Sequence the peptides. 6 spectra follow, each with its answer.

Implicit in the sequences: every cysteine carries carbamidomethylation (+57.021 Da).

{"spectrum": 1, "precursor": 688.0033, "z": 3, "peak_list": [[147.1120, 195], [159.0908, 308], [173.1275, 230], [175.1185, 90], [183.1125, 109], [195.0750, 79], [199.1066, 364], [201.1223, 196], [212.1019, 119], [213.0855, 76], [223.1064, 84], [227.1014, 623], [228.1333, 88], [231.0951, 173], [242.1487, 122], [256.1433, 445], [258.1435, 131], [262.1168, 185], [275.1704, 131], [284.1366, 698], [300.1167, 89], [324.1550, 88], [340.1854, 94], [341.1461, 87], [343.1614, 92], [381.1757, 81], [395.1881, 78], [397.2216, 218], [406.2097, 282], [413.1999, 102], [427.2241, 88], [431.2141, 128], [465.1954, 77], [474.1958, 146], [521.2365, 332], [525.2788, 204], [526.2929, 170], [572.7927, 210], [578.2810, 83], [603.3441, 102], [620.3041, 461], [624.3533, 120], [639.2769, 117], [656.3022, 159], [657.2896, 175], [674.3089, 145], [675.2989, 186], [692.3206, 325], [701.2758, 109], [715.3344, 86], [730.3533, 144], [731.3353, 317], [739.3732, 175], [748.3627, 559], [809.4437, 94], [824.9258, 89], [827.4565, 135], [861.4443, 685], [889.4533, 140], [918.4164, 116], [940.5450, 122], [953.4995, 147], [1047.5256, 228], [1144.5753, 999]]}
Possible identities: {"LSTEFNPEPWIQVDMQK": "99%"}
Fragment assignments: 1144.58 y9, 284.14 int PW, 861.44 y7, 227.10 int PE, 748.36 y6, 620.30 y5, 256.14 int PW-CO, 199.11 int PE-CO, 521.24 y4, 692.32 b6, 731.34 y6-NH3, 159.09 immonium W, 406.21 y3, 173.13 a2, 1047.53 y8, 397.22 int PWI, 572.79 y9++, 525.28 int PWIQ, 201.12 b2, 147.11 y1, 675.30 b6-NH3, 262.12 int FN, 739.37 int PWIQVD, 231.10 int TE, 474.20 int QVDM, 674.31 b6-H2O, 730.35 y6-H2O, 275.17 y2, 258.14 y2-NH3, 431.21 b4, 242.15 int IQ, 212.10 int NP, 918.42 b8, 183.11 b2-H2O, 413.20 b4-H2O, 343.16 int QVD, 324.16 int PEP, 228.13 int QV, 341.15 int NPE, 578.28 b5, 465.20 int STEF, 213.09 int TE-H2O

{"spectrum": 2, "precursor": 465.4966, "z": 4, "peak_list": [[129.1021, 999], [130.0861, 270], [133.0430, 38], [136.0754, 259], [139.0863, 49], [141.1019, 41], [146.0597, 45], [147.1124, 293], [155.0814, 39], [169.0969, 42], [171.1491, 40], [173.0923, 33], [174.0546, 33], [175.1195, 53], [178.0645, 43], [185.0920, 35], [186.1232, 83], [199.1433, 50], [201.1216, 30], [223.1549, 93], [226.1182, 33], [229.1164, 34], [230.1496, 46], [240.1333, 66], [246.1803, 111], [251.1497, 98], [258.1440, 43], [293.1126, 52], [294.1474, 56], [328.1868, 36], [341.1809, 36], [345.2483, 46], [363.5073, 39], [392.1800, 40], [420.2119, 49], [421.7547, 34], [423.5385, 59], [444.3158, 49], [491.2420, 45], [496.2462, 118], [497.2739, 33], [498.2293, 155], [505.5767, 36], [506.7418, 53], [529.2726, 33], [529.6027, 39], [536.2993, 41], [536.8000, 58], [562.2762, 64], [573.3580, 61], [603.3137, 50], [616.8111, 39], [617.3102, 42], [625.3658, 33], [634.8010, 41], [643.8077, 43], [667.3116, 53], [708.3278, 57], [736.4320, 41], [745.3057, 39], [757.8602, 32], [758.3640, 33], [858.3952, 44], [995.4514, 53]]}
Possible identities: {"HLDRETQDKYEVVVK": "99%"}
Fragment assignments: 129.10 y1-H2O, 147.11 y1, 130.09 y1-NH3, 136.08 immonium Y, 498.23 b8++, 246.18 y2, 251.15 b2, 223.15 a2, 562.28 b9++, 573.36 y5, 708.33 b11++, 294.15 b7+++, 995.45 b8, 444.32 y4, 345.25 y3, 643.81 b10++, 634.80 b10-H2O++, 392.18 int YEV, 505.58 b12+++, 328.19 int EVV, 758.36 b12++ M+1, 757.86 b12++

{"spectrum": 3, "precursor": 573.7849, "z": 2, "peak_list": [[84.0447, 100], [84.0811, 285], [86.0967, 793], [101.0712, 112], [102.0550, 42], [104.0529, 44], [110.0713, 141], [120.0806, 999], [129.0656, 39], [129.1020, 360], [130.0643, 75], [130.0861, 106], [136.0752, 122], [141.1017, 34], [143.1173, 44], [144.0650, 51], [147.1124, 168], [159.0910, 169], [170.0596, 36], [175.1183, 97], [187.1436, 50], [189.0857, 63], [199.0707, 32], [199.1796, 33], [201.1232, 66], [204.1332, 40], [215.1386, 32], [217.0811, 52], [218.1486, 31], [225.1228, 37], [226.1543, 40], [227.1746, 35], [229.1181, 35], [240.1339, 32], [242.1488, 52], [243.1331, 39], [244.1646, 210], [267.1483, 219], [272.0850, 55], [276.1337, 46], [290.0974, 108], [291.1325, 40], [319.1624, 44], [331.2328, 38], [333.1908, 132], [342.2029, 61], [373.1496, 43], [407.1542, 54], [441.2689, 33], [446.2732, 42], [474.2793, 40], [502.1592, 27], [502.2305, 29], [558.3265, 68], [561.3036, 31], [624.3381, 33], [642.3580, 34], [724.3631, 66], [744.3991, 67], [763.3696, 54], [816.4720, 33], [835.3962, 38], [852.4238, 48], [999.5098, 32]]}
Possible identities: {"FFQYDIWK": "99%"}
Fragment assignments: 120.08 immonium F, 86.10 immonium L/I, 129.10 y1-H2O, 84.08 immonium K-NH3, 267.15 a2, 159.09 immonium W, 147.11 y1, 333.19 y2, 136.08 immonium Y, 101.07 immonium Q, 130.09 y1-NH3, 84.04 immonium Q-NH3, 201.12 int DI-CO, 724.36 y5, 407.15 int QYD, 852.42 y6, 276.13 int FQ, 446.27 y3, 835.40 y6-NH3, 229.12 int DI, 561.30 y4

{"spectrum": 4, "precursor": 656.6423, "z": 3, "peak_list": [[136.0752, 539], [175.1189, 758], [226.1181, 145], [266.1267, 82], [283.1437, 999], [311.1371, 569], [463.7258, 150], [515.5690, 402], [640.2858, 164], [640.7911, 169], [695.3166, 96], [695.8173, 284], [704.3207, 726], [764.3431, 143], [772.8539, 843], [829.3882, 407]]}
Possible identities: {"YFLHQSHEEREHAER": "90%"}
Fragment assignments: 283.14 a2, 772.85 y12++, 175.12 y1, 704.32 y11++, 311.14 b2, 136.08 immonium Y, 829.39 y13++, 515.57 y12+++, 695.82 y11-NH3++, 640.79 y10++ M+1, 640.29 y10++, 463.73 y7++, 764.34 y12-NH3++, 695.32 y11-H2O++, 266.13 int HQ

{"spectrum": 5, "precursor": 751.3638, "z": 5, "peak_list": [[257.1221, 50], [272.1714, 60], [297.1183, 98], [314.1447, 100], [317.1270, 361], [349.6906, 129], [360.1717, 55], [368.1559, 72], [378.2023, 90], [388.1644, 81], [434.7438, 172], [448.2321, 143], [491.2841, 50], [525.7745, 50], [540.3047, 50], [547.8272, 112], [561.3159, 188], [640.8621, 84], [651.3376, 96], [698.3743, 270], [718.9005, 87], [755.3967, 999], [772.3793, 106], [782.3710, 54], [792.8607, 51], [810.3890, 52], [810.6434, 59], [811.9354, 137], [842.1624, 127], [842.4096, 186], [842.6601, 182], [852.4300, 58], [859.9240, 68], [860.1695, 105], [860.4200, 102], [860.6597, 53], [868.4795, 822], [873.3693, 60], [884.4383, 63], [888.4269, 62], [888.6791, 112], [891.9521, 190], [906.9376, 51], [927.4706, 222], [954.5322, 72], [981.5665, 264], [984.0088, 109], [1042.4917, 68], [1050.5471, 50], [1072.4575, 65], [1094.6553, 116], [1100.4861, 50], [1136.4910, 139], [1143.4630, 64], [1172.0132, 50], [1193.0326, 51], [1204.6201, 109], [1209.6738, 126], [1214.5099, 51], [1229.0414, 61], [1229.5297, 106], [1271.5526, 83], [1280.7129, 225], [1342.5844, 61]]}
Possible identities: {"MANAGAICCHLSEDKQLACGEGVADLIIGHLCIR": "90%"}
Fragment assignments: 755.40 y6, 868.48 y7, 317.13 b3, 698.37 y5, 981.57 y8, 1280.71 y11, 927.47 y17++, 891.95 y16++, 561.32 y4, 434.74 y7++, 448.23 y3, 811.94 y15++, 349.69 y5++, 1209.67 y10, 1094.66 y9, 547.83 y9++, 984.01 y18++, 314.14 int ANAG, 378.20 y6++, 718.90 y13++, 640.86 y11++, 388.16 b4, 360.17 a4, 257.12 int ANA, 491.28 y8++

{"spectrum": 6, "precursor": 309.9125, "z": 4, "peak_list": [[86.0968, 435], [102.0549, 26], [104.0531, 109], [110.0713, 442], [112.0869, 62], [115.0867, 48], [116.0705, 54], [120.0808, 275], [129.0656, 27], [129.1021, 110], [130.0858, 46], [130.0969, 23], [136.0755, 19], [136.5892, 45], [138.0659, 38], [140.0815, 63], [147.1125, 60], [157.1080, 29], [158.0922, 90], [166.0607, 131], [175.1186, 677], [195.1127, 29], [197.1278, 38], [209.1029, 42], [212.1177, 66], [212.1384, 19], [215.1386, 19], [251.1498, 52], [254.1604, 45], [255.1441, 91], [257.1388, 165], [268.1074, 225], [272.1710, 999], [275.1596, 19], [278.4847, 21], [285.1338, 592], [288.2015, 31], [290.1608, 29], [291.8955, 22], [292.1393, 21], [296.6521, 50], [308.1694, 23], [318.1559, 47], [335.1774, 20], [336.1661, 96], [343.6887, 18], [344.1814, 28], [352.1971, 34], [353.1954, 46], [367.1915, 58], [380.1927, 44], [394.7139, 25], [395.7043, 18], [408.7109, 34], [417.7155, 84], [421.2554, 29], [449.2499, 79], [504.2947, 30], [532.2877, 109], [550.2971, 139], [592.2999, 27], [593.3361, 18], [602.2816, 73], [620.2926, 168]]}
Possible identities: {"FHPTHLTMPR": "99%"}
Fragment assignments: 272.17 y2, 175.12 y1, 285.13 b2, 110.07 immonium H, 86.10 immonium L/I, 120.08 immonium F, 620.29 b5, 257.14 a2, 550.30 int PTHLT, 104.05 immonium M, 336.17 int HPT, 255.14 y2-NH3, 158.09 y1-NH3, 417.72 b7++, 449.25 int PTHL, 602.28 b5-H2O, 112.09 immonium R-NH3, 367.19 b6++, 251.15 int HL, 318.16 int HPT-H2O, 136.59 y2++, 254.16 y2-H2O, 197.13 int LT-H2O, 352.20 int THL, 408.71 b7-H2O++, 157.11 y1-H2O, 592.30 a5, 215.14 int LT

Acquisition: Proteins were cut into peptides with trypsin.